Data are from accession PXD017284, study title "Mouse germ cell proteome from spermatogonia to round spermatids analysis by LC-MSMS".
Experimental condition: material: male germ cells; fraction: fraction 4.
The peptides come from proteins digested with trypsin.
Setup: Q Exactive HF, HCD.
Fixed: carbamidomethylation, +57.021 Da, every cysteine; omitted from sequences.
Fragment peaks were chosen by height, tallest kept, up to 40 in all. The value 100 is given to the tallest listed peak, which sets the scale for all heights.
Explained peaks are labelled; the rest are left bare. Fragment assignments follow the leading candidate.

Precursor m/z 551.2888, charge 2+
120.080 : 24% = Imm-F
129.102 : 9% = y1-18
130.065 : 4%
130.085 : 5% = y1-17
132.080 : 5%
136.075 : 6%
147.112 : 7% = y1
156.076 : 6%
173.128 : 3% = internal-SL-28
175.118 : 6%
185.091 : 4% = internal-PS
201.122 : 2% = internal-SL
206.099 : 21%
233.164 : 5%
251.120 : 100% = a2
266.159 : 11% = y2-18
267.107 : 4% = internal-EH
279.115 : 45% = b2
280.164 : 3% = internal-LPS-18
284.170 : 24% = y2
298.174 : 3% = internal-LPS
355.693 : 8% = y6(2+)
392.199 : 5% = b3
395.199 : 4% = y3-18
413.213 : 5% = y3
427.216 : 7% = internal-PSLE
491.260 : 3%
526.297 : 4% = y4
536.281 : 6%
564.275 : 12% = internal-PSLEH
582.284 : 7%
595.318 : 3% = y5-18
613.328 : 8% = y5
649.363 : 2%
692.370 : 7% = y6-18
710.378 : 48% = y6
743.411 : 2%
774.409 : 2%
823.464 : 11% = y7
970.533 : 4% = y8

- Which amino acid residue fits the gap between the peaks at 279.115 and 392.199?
  Gap: 113.084 | Match: leucine or isoleucine (L/I) | Residue mass: 113.084

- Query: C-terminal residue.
  Lysine, written K.

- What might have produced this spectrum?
  MFLPSLEHK
Probability correct: 99%